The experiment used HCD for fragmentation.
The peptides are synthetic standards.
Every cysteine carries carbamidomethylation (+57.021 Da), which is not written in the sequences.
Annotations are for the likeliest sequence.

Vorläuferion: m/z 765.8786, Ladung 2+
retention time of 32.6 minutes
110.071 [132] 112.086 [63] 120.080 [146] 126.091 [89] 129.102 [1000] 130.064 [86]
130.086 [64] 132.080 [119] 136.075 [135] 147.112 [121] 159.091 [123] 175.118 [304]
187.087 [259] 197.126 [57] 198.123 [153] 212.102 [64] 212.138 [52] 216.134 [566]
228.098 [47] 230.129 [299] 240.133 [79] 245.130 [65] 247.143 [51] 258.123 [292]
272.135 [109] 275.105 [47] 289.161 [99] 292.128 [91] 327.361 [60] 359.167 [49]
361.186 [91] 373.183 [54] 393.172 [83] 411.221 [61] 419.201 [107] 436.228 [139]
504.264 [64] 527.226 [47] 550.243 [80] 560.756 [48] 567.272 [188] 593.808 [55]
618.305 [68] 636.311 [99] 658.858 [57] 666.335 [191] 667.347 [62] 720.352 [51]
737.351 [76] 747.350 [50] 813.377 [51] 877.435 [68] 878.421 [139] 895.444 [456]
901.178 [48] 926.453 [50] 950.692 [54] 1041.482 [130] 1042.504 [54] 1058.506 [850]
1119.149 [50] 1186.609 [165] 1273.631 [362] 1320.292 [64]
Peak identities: 175.118 is y(1) +R; 289.161 is y(2) +N; 436.228 is y(3) +F; 567.272 is y(4) +M; 666.335 is y(5) +V; 895.444 is y(7) +QT; 1058.506 is y(8) +Y; 1186.609 is y(9) +K; 593.808 is y(9)++; 1273.631 is y(10) +S; 258.123 is b(2) +AW; 636.311 is b(5) +SKY; 272.135 is y(2)-NH3; 419.201 is y(3)-NH3; 550.243 is y(4)-NH3; 877.435 is y(7)-H2O; 878.421 is y(7)-NH3; 1041.482 is y(8)-NH3; 618.305 is b(5)-H2O; 747.350 is b(6)-NH3; 230.129 is a(2); 198.123 is internal-SK-H2O; 216.134 is internal-SK; 292.128 is internal-YQ; 112.086 is imm(R-NH3); 120.080 is imm(F); 136.075 is imm(Y); 159.091 is imm(W)
Peptide matches: {"AWSKYQTVMFNR": "99%"}
Elemental formula: C70H103N19O18S; Precursor mass error: -1.5 ppm; Intensity explained: 61%; Stretches of unproven order: A1-W2, Q6-T7